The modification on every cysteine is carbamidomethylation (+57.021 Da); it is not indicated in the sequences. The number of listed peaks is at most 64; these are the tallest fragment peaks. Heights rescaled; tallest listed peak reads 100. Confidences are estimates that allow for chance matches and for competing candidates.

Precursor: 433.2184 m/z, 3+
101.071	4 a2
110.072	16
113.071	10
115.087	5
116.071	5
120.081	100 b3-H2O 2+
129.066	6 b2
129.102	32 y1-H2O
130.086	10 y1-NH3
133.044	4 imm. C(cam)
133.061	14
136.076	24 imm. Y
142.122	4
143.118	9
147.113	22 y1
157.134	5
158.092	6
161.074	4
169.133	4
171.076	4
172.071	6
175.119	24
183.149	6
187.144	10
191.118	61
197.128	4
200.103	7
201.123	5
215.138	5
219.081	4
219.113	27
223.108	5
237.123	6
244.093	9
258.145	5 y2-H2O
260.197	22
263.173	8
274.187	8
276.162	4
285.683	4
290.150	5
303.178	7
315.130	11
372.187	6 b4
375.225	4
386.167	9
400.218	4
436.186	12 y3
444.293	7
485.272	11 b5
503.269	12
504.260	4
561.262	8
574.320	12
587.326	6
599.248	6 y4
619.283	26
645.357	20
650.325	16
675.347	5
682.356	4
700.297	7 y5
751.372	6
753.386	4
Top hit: AGKDLITYCEK
Posterior probability: 99%
Not ruled out: none found
Modifications: only the fixed ones | Explained intensity: 34% | Cleavages seen: 7 of 10 | Residues whose order the peaks leave open: A1-G2, K3-D4, C9-E10

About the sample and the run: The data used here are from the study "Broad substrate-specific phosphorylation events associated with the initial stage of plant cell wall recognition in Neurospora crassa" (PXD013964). In terms of species, the sample is from Neurospora crassa. For digestion, trypsin was used. The data come from Q Exactive.